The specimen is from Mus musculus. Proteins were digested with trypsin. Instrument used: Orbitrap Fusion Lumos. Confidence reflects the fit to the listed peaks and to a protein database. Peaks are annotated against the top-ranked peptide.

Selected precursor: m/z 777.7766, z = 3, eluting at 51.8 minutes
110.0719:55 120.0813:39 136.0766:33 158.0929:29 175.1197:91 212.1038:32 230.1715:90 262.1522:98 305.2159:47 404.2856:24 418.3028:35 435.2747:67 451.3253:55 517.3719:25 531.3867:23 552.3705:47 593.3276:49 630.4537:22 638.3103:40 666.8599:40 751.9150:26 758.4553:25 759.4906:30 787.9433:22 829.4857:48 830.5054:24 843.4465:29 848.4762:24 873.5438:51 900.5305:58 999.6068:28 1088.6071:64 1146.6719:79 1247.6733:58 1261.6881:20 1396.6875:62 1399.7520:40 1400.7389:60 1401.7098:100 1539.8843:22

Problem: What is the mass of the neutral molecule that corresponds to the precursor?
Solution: The calculation (m/z − 1.00728) × 3 returns 2330.308 Da.

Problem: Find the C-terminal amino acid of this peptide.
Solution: R, arginine.

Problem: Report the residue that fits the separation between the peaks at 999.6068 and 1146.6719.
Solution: The residue mass of phenylalanine (F) is 147.0684, which matches the gap of 147.0651.

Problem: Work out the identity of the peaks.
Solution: y1 = 175.1197; y7 = 758.4553; y8 = 829.4857; y9 = 900.5305; y10 = 999.6068; y11 = 1146.6719; y12 = 1261.6881; b3 = 638.3103; b5^2+ = 593.3276; b6^2+ = 666.8599; b8^2+ = 751.9150; y1-NH3 = 158.0929; imm(F) = 120.0813; cleaved tag = 305.2159

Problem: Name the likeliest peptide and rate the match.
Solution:
1) [TMTpro]-SMDK[TMTpro]DFVAATIQAIGR [99%]